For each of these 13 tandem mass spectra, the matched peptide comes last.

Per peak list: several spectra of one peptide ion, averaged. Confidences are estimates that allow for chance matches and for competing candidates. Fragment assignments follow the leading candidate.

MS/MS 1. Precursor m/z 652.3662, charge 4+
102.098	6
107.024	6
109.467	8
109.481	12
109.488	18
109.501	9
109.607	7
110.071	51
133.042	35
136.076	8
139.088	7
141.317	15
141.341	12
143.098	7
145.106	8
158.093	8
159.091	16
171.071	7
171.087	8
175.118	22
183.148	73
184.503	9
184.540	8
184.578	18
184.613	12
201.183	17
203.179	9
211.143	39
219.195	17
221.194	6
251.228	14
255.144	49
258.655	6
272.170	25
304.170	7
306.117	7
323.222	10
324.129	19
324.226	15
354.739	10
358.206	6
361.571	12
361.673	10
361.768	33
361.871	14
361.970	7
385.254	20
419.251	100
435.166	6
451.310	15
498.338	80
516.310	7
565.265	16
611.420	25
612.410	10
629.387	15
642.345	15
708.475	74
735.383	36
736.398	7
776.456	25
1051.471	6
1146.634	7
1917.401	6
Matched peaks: 175.118 is y1 +R; 272.170 is y2 +P; 385.254 is y3 +L; 498.338 is y4 +I; 611.420 is y5 +I; 708.475 is y6 +P; 354.739 is y6++; 419.251 is b1 +(itraq8)-N; 516.310 is b2 +P; 629.387 is b3 +L; 776.456 is b4 +F; 1146.634 is b7 +IQE; 642.345 is b8++ +H; 735.383 is b10++ +AD; 158.093 is y1-NH3; 255.144 is y2-NH3; 183.148 is int(PL-CO); 211.143 is int(PL); 324.129 is int(HAD); 324.226 is int(PII); 358.206 is int(PLF); 110.071 is imm(H); 133.042 is imm(C(cam))
Matches:
1) (itraq8)-NPLFIQEHADIVGC(cam)PIILPR 0.99
Monoisotopic mass: 2605.4357 Da
Backbone bonds with an ion: 13 of 19

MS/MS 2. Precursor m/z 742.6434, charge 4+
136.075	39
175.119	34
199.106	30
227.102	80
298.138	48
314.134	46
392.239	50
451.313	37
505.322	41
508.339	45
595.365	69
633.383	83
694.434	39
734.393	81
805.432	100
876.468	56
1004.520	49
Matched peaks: 451.313 is y1 +K(itraq8); 508.339 is y2 +G; 595.365 is y3 +S; 694.434 is y4 +V; 392.239 is b1 +(itraq8)-S; 505.322 is b2 +I; 734.393 is b5 +DGG; 805.432 is b6 +A; 876.468 is b7 +A; 1004.520 is b9 +AG; 199.106 is int(PE-CO); 227.102 is int(PE); 298.138 is int(PEA); 314.134 is int(PES)
Matches:
1) (itraq8)-SIDGGAAAGFPESPEAAAEAGLVSGK(itraq8) 0.90
Monoisotopic mass: 2966.5447 Da
Backbone bonds with an ion: 10 of 25

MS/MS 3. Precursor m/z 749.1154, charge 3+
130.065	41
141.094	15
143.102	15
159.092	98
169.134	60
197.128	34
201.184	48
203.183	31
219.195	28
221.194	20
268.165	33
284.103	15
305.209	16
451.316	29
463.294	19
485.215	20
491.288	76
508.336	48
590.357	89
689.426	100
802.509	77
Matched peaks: 451.316 is y1 +K(itraq8); 508.336 is y2 +G; 491.288 is b1 +(itraq8)-W; 590.357 is b2 +V; 689.426 is b3 +V; 802.509 is b4 +L; 463.294 is a1; 169.134 is int(PV-CO); 197.128 is int(PV); 268.165 is int(PVA); 485.215 is int(PSWN); 159.092 is imm(W); 305.209 is intact tag
Matches:
1) (itraq8)-WVVLPSWNPVAAIGK(itraq8) 0.90
Monoisotopic mass: 2244.3244 Da
Backbone bonds with an ion: 6 of 14

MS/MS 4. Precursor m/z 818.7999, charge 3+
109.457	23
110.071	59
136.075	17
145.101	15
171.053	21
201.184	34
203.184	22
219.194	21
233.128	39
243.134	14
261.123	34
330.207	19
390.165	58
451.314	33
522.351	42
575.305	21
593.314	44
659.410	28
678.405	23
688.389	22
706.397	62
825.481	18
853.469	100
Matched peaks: 451.314 is y1 +K(itraq8); 522.351 is y2 +A; 659.410 is y3 +H; 330.207 is y3++; 593.314 is b3 +(itraq8)-SNS; 706.397 is b4 +L; 853.469 is b5 +F; 575.305 is b3-H2O; 688.389 is b4-H2O; 678.405 is a4; 825.481 is a5; 233.128 is int(PY-CO); 243.134 is int(EL); 261.123 is int(PY); 390.165 is int(PYE); 110.071 is imm(H); 136.075 is imm(Y)
Matches:
1) (itraq8)-SNSLFPYELLEVVHAK(itraq8) 0.90
Monoisotopic mass: 2453.3780 Da
Backbone bonds with an ion: 6 of 15

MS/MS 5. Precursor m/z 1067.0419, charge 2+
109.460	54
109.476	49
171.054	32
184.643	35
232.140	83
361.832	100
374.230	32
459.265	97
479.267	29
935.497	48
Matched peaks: 232.140 is y2 +GR; 459.265 is y4 +IN; 935.497 is y8; 479.267 is b2 +(itraq8)-SS
Matches:
1) (itraq8)-SSLSAEGFDVVYDINGR 0.90
Monoisotopic mass: 2132.0693 Da
Backbone bonds with an ion: 4 of 16

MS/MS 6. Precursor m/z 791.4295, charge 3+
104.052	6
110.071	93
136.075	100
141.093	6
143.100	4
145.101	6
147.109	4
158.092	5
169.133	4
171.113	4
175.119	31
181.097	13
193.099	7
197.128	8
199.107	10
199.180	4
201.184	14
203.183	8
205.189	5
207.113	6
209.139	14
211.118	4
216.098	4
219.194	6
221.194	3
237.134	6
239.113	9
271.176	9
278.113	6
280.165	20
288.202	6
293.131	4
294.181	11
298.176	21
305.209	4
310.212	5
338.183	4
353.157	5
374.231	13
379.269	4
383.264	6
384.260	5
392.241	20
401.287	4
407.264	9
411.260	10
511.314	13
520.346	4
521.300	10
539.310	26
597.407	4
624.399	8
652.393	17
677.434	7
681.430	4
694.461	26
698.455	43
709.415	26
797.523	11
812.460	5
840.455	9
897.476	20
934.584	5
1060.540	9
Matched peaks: 175.119 is y1 +R; 288.202 is y2 +L; 401.287 is y3 +I; 698.455 is y6 +PTV; 797.523 is y7 +V; 934.584 is y8 +H; 392.241 is b1 +(itraq8)-S; 539.310 is b2 +F; 652.393 is b3 +I; 709.415 is b4 +G; 840.455 is b5 +M; 897.476 is b6 +G; 1060.540 is b7 +Y; 158.092 is y1-NH3; 271.176 is y2-NH3; 384.260 is y3-NH3; 681.430 is y6-NH3; 521.300 is b2-H2O; 511.314 is a2; 624.399 is a3; 812.460 is a5; 169.133 is int(VP-CO); 171.113 is int(IG); 181.097 is int(PT-H2O); 197.128 is int(VP); 199.107 is int(PT); 209.139 is int(HV-CO); 211.118 is int(TH-CO); 216.098 is int(NT); 237.134 is int(HV); 239.113 is int(TH); 278.113 is int(YN); 280.165 is int(VPT-H2O); 298.176 is int(VPT); 338.183 is int(THV); 353.157 is int(NTH); 411.260 is int(PTVI); 104.052 is imm(M); 110.071 is imm(H); 136.075 is imm(Y); 305.209 is intact tag
Matches:
1) (itraq8)-SFIGMGYYNTHVPTVILR 0.99
Monoisotopic mass: 2371.2665 Da
Backbone bonds with an ion: 13 of 17

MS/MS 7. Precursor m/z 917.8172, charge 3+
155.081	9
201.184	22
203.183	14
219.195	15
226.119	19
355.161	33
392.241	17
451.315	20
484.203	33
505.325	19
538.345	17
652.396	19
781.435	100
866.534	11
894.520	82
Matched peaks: 451.315 is y1 +K(itraq8); 538.345 is y2 +S; 392.241 is b1 +(itraq8)-S; 505.325 is b2 +I; 652.396 is b3 +F; 781.435 is b4 +E; 894.520 is b5 +I; 866.534 is a5; 155.081 is int(PG); 226.119 is int(PGA); 355.161 is int(PGAE); 484.203 is int(PGAEE)
Matches:
1) (itraq8)-SIFEIPGAEEVAMETASFSK(itraq8) 0.90
Monoisotopic mass: 2750.4298 Da
Backbone bonds with an ion: 7 of 19

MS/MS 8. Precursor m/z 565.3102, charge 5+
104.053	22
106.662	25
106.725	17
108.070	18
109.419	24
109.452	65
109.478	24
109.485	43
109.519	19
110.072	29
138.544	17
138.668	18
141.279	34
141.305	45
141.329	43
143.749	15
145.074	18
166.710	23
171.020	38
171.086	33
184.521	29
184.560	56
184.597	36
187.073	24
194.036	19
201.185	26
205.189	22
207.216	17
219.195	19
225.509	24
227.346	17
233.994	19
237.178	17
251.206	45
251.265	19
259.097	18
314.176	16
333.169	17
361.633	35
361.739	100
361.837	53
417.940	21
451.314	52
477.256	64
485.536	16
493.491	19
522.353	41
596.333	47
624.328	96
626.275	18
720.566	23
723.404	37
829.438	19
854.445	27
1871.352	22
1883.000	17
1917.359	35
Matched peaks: 451.314 is y1 +K(itraq8); 522.353 is y2 +A; 477.256 is b2 +(itraq8)-DG; 624.328 is b3 +F; 723.404 is b4 +V; 854.445 is b5 +M; 596.333 is a3; 104.053 is imm(M); 110.072 is imm(H)
Matches:
1) (itraq8)-DGFVMGEGAGVLLLEELEHAK(itraq8) 0.90
Monoisotopic mass: 2821.5145 Da
Backbone bonds with an ion: 6 of 20

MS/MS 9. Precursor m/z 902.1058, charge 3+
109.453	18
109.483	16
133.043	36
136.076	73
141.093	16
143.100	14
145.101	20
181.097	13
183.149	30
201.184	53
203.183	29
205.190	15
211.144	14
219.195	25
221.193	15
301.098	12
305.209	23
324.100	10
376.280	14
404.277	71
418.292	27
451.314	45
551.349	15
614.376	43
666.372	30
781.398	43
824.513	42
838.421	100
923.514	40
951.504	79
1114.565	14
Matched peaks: 451.314 is y1 +K(itraq8); 614.376 is y2 +Y; 824.513 is y4 +PL; 404.277 is b1 +(itraq8)-V; 551.349 is b2 +F; 666.372 is b3 +D; 781.398 is b4 +D; 838.421 is b5 +G; 951.504 is b6 +I; 1114.565 is b7 +Y; 376.280 is a1; 923.514 is a6; 183.149 is int(PL-CO); 211.144 is int(PL); 324.100 is int(YC(cam)); 133.043 is imm(C(cam)); 136.076 is imm(Y); 305.209 is intact tag
Matches:
1) (itraq8)-VFDDGIYC(cam)C(cam)AGC(cam)GTPLYK(itraq8) 0.99
Monoisotopic mass: 2703.2956 Da
Backbone bonds with an ion: 10 of 17

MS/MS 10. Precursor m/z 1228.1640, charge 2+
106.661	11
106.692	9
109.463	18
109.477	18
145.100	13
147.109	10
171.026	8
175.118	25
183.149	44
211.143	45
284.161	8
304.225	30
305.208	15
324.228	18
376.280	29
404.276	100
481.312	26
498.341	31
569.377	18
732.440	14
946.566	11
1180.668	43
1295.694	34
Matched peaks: 175.118 is y1 +R; 498.341 is y4 +PLI; 569.377 is y5 +A; 732.440 is y6 +Y; 946.566 is y8 +TL; 1180.668 is y10 +FS; 1295.694 is y11 +D; 404.276 is b1 +(itraq8)-V; 481.312 is y4-NH3; 376.280 is a1; 183.149 is int(PI-CO); 211.143 is int(PI); 324.228 is int(PII); 305.208 is intact tag
Matches:
1) (itraq8)-VPIIC(cam)TGN(deam)DFSTLYAPLIR 0.90
Monoisotopic mass: 2454.3135 Da
Backbone bonds with an ion: 8 of 18

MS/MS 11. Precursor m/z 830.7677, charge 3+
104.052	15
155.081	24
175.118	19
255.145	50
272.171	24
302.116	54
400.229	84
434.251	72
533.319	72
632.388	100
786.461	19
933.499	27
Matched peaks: 175.118 is y1 +R; 272.171 is y2 +P; 400.229 is y4 +GA; 434.251 is b1 +(itraq8)-E; 533.319 is b2 +V; 632.388 is b3 +V; 786.461 is b5 +PG; 933.499 is b6 +M(ox); 255.145 is y2-NH3; 155.081 is int(PG); 302.116 is int(PGM(ox)); 104.052 is imm(M)
Matches:
1) (itraq8)-EVVPGM(ox)IVTGMEVAEIDGAPR 0.85
Monoisotopic mass: 2489.2813 Da
Backbone bonds with an ion: 8 of 20

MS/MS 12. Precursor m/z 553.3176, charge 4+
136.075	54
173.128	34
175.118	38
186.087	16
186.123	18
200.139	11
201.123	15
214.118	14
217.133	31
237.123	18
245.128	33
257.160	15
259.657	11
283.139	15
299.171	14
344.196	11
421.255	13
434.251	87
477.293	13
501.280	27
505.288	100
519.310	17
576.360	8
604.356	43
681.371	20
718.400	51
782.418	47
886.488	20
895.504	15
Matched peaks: 175.118 is y1 +R; 421.255 is y3 +FV; 259.657 is y4++ +P; 681.371 is y5 +Y; 782.418 is y6 +T; 895.504 is y7 +L; 434.251 is b1 +(itraq8)-E; 505.288 is b2 +A; 604.356 is b3 +V; 718.400 is b4 +N; 257.160 is y2-NH3; 501.280 is y4-NH3; 886.488 is b6-H2O; 477.293 is a2; 576.360 is a3; 173.128 is int(SL-CO); 186.087 is int(AN); 186.123 is int(VN-CO); 201.123 is int(SL); 214.118 is int(VN); 217.133 is int(PF-CO); 245.128 is int(PF); 299.171 is int(LAN); 344.196 is int(PFV); 136.075 is imm(Y)
Matches:
1) (itraq8)-EAVNVSLANLLTYPFVR 0.99
Monoisotopic mass: 2209.2414 Da
Backbone bonds with an ion: 10 of 16

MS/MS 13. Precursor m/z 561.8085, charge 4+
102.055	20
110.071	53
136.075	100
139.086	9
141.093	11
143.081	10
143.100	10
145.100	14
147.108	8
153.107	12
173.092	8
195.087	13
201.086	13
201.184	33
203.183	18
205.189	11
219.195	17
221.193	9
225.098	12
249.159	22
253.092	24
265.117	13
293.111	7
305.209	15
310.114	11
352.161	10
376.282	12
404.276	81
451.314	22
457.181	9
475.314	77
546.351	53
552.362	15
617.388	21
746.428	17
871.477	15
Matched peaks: 451.314 is y1 +K(itraq8); 552.362 is y2 +T; 871.477 is y5 +GFD; 404.276 is b1 +(itraq8)-V; 475.314 is b2 +A; 546.351 is b3 +A; 617.388 is b4 +A; 746.428 is b5 +E; 376.282 is a1; 143.081 is int(AA); 173.092 is int(AE-CO); 195.087 is int(HG); 201.086 is int(AE); 225.098 is int(DH-CO); 253.092 is int(DH); 265.117 is int(EY-CO); 293.111 is int(EY); 310.114 is int(DHG); 352.161 is int(VDH); 457.181 is int(DHGF); 102.055 is imm(E); 110.071 is imm(H); 136.075 is imm(Y); 305.209 is intact tag
Matches:
1) (itraq8)-VAAAEYIVDHGFDTK(itraq8) 0.99
Monoisotopic mass: 2243.2048 Da
Backbone bonds with an ion: 8 of 14

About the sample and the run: Taxonomy: Arabidopsis thaliana. Fragmentation mode: HCD.